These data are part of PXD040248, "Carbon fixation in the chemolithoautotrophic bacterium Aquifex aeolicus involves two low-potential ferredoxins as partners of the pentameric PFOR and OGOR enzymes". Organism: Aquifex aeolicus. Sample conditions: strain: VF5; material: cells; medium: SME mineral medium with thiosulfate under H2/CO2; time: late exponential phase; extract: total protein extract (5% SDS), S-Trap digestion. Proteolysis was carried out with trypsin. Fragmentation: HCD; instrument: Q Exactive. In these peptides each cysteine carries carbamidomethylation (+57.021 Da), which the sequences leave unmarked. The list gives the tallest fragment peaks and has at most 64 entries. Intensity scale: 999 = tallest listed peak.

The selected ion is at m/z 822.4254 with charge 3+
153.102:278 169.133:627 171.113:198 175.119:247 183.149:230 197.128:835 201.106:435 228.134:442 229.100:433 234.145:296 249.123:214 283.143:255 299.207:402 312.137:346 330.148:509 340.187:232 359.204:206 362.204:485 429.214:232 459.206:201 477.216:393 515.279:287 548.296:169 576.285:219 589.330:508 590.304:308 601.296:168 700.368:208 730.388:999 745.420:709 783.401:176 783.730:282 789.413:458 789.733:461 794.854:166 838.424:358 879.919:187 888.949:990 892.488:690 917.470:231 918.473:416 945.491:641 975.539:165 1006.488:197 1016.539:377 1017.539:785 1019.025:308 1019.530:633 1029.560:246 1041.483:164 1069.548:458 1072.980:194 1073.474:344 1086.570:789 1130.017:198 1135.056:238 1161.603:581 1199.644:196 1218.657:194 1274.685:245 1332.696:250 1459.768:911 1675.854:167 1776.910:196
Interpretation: VPMTFITSEPYLGHFGVGGIGASK, 99%
Modifications: none
Calculated monoisotopic mass: 2464.2461 Da
Error: +3.4 ppm
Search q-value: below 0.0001
Source protein: Sulfide-quinone reductase (sqr, O67931)
Organism: Aquifex aeolicus
Precursor neutral mass: 2464.254 Da
Order not shown by the fragments: V1-P2, S8-E9, P10-Y11, G16-V17, G18-I20, G21-A22, S23-K24
Explained peaks:
153.102 278 n/a
169.133 627 a2
171.113 198 int(LG)
175.119 247 n/a
183.149 230 n/a
197.128 835 b2
201.106 435 int(PM-CO)
228.134 442 int(GGI)
229.100 433 int(PM)
234.145 296 y2
249.123 214 int(TF)
283.143 255 n/a
299.207 402 n/a
312.137 346 int(PMT-H2O)
330.148 509 int(PMT)
340.187 232 n/a
359.204 206 n/a
362.204 485 y4
429.214 232 b4
459.206 201 n/a
477.216 393 int(PMTF)
515.279 287 y11²⁺
548.296 169 n/a
576.285 219 b5
589.330 508 y7
590.304 308 int(PMTFI)
601.296 168 n/a
700.368 208 n/a
730.388 999 y15²⁺
745.420 709 y9
783.401 176 n/a
783.730 282 n/a
789.413 458 n/a
789.733 461 n/a
794.854 166 n/a
838.424 358 y17²⁺
879.919 187 n/a
888.949 990 y18²⁺
892.488 690 y10
917.470 231 n/a
918.473 416 n/a
945.491 641 y19²⁺
975.539 165 n/a
1006.488 197 b9
1016.539 377 n/a
1017.539 785 n/a
1019.025 308 y20²⁺
1019.530 633 y20²⁺ isotope
1029.560 246 n/a
1041.483 164 n/a
1069.548 458 y21²⁺
1072.980 194 n/a
1073.474 344 n/a
1086.570 789 y12
1130.017 198 n/a
1135.056 238 n/a
1161.603 581 n/a
1199.644 196 y13
1218.657 194 n/a
1274.685 245 n/a
1332.696 250 n/a
1459.768 911 y15
1675.854 167 y17
1776.910 196 n/a